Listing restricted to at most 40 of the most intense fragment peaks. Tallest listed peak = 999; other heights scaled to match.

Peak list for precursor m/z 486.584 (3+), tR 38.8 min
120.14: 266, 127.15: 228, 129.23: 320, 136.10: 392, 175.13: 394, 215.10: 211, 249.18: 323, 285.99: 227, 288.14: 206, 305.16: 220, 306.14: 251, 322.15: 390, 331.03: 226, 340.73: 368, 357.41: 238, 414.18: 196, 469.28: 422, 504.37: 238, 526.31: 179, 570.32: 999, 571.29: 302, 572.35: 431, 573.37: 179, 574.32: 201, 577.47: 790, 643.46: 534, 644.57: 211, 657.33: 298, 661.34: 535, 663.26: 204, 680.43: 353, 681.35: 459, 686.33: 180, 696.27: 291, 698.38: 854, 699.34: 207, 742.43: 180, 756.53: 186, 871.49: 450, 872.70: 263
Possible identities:
* KTQSESVQTFFR (confidence 99%)
PTMs: none
Formula: C64H100N18O21
Calculated mass: 1456.7310 Da
Matched intensity: 40%
From protein: Dihydroxy-acid dehydratase (ilvD, A0AAX3WB59)
Protein positions: 368-379
Observed mass: 1456.730 Da
Fragment assignments:
120.14: 266 "imm. F", 127.15: 228 "?", 129.23: 320 "?", 136.10: 392 "?", 175.13: 394 "y1", 215.10: 211 "?", 249.18: 323 "?", 285.99: 227 "?", 288.14: 206 "b5^2", 305.16: 220 "y2-NH3", 306.14: 251 "?", 322.15: 390 "y2", 331.03: 226 "b6^2", 340.73: 368 "?", 357.41: 238 "?", 414.18: 196 "?", 469.28: 422 "y3", 504.37: 238 "?", 526.31: 179 "?", 570.32: 999 "y4", 571.29: 302 "y4 iso1", 572.35: 431 "?", 573.37: 179 "?", 574.32: 201 "b5", 577.47: 790 "?", 643.46: 534 "?", 644.57: 211 "?", 657.33: 298 "?", 661.34: 535 "b6", 663.26: 204 "?", 680.43: 353 "?", 681.35: 459 "?", 686.33: 180 "?", 696.27: 291 "?", 698.38: 854 "y5", 699.34: 207 "y5 iso1", 742.43: 180 "b7-H2O", 756.53: 186 "?", 871.49: 450 "?", 872.70: 263 "?"

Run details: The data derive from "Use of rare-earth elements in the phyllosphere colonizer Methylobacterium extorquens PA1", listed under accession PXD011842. The analysed material came from Methylorubrum extorquens PA1. Conditions of this sample: strain: PA1; material: bacterial cells. Enzyme used for proteolysis: trypsin. How were the spectra acquired? On Orbitrap Fusion, using HCD. MS2 resolution: low (0.5 m/z tolerance).